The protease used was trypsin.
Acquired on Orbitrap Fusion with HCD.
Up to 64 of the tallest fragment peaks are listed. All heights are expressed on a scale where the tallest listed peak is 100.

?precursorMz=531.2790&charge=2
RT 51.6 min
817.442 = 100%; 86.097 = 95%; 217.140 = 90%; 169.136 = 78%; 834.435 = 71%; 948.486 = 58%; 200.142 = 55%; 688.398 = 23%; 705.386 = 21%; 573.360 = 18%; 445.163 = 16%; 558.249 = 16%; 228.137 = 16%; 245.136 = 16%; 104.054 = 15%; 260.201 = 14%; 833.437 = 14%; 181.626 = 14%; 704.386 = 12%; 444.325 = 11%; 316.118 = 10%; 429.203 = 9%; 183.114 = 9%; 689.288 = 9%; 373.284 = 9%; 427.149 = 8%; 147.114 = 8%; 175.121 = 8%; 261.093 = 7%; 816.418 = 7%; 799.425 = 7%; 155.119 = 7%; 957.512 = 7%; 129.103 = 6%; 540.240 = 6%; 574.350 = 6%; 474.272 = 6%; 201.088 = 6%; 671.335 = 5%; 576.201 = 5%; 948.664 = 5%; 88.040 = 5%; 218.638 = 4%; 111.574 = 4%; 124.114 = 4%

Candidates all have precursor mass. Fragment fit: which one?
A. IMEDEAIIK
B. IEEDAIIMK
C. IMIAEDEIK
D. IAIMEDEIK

The peptide is IMEDEAIIK (A).

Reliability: 0.99
Ion assignments: y7 817.442; Imm-L/I 86.097; a2 217.140; y8 948.486; y6 688.398; internal EDEA 445.163; b2 245.136; Imm-M 104.054; y2 260.201; y4 444.325; internal DEA 316.118; internal DEAI 429.203; b6 689.288; y3 373.284; y1 147.114; internal ME 261.093; y7-H2O 799.425; y1-H2O 129.103; internal EA 201.088; Imm-D 88.040